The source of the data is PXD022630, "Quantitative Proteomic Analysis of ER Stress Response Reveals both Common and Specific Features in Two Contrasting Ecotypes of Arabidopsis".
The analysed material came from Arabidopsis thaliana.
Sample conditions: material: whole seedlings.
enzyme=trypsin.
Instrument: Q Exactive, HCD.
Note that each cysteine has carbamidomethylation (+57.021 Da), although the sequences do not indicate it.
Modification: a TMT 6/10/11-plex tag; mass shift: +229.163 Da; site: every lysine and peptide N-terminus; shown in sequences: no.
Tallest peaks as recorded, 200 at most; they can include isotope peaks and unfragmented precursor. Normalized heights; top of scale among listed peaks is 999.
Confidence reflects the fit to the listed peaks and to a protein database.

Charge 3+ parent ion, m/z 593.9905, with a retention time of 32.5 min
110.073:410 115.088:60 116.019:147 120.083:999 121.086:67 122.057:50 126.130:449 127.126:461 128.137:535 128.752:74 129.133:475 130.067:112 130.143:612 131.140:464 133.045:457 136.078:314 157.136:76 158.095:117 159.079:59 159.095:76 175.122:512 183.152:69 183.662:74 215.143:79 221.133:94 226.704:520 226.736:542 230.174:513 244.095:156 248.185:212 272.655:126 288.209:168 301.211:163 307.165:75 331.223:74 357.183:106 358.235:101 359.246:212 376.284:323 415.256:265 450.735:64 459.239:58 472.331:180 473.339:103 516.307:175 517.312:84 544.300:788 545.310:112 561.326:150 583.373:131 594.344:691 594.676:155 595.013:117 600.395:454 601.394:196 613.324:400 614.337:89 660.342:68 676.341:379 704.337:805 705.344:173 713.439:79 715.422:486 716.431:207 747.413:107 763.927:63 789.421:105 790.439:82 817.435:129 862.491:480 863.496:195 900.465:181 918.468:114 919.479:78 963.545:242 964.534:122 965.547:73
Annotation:
y1 175.122
y2 288.209
y3 359.246
y4 472.331
y5 600.395
y6 715.422
y7 862.491
y8 963.545
b1 301.211
b2 358.235
b3 415.256
b4 544.300
b5 704.337
b7 918.468
y1-NH3 158.095
y5-NH3 583.373
b7-H2O 900.465
a4 516.307
a5 676.341
int LT 215.143
int DQ 244.095
int DQL 357.183
Imm-F 120.083
Imm-C(cam) 133.045
whole tag 230.174
reporter ion 126.130
reporter ion 127.126
reporter ion 128.137
reporter ion 129.133
reporter ion 130.143
reporter ion 131.140
Imm-F iso1 121.086
y4 iso1 473.339
a4 iso1 517.312
b4 iso1 545.310
y5 iso1 601.394
b5 iso1 705.344
y6 iso1 716.431
y7 iso1 863.496
b7 iso1 919.479
y8 iso1 964.534
y8 iso2 965.547
Ranked matches:
1. AGGECLTFDQLALR (confident, 99%)
Modifications: only the fixed ones | Elemental formula: C74[13C]4H127N20[15N]O24S | Share of listed intensity explained: 68% | Cleavages seen: 13 of 13